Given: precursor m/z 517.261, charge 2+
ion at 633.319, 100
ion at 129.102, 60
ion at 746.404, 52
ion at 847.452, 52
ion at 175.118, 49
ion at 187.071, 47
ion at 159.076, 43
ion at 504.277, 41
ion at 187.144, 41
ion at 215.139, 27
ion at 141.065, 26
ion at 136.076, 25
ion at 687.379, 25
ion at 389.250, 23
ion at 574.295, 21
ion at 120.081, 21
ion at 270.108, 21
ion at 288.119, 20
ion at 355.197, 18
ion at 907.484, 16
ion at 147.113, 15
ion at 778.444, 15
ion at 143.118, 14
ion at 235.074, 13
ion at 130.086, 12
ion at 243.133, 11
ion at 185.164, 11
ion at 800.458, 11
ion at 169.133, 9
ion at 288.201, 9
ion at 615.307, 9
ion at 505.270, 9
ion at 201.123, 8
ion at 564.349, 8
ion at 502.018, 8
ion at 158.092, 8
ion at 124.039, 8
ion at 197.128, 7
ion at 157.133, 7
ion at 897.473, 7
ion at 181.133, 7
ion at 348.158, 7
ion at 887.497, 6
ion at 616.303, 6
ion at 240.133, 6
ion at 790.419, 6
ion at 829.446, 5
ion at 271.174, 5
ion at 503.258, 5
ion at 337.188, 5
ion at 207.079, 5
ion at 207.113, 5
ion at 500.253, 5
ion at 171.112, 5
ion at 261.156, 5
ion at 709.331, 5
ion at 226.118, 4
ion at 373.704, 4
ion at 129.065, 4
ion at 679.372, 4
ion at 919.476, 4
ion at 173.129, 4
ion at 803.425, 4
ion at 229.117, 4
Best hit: GETLEDTIR, very strong
PTMs: none | Chemical formula: C42H72N12O18 | Monoisotopic mass: 1032.5088 Da | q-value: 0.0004 | Measured neutral mass: 1032.507 Da | Residues the ladder does not order: G1-E2
Assignments: 175.118 is y1; 288.201 is y2; 389.250 is y3; 504.277 is y4; 633.319 is y5; 746.404 is y6; 373.704 is y6++; 847.452 is y7; 187.071 is b2; 288.119 is b3; 158.092 is y1-NH3; 271.174 is y2-NH3; 615.307 is y5-H2O; 829.446 is y7-H2O; 270.108 is b3-H2O; 159.076 is a2; 187.144 is int. TL-CO; 197.128 is int. TL-H2O; 215.139 is int. TL; 243.133 is int. LE

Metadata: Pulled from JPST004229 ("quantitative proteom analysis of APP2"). The analysed material came from Arabidopsis thaliana. Cleaved with trypsin. Instrument: Orbitrap Exploris 480 (fragmentation by HCD).